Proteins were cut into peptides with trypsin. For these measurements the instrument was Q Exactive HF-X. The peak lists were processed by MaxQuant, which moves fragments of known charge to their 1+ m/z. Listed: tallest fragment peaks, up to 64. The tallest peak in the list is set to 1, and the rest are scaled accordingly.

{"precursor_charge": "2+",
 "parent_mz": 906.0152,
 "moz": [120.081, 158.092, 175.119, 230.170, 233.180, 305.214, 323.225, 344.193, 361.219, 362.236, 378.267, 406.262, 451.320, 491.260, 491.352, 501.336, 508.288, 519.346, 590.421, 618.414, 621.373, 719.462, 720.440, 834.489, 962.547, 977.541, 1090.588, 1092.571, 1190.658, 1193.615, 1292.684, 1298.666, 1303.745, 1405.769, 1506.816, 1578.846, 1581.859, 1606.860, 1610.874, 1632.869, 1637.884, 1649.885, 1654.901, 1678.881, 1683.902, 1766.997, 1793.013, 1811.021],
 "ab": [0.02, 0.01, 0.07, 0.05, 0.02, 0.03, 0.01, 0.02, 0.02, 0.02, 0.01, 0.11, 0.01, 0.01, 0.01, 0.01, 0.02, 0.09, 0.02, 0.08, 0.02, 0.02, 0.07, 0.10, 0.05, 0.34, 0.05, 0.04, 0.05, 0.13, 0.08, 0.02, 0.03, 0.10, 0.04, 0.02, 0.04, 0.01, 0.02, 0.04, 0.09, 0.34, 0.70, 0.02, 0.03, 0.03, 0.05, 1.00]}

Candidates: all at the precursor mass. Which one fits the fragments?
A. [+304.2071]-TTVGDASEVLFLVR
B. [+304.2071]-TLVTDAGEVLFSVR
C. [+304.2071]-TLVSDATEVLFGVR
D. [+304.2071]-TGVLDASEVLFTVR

B, namely [+304.2071]-TLVTDAGEVLFSVR.

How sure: 99%
Marked peaks: y1 at 175.119; y3 at 361.219; y4 at 508.288; y5 at 621.373; y6 at 720.440; y9 at 977.541; y10 at 1092.571; y11 at 1193.615; y12 at 1292.684; y13 at 1405.769; b1 at 406.262; b2 at 519.346; b3 at 618.414; b4 at 719.462; b5 at 834.489; b7 at 962.547; b9 at 1190.658; b10 at 1303.745; y1-NH3 at 158.092; y3-NH3 at 344.193; y4-NH3 at 491.260; b2-H2O at 501.336; a1 at 378.267; a2 at 491.352; a3 at 590.421; precursor at 1811.021; imm. F at 120.081; whole tag at 305.214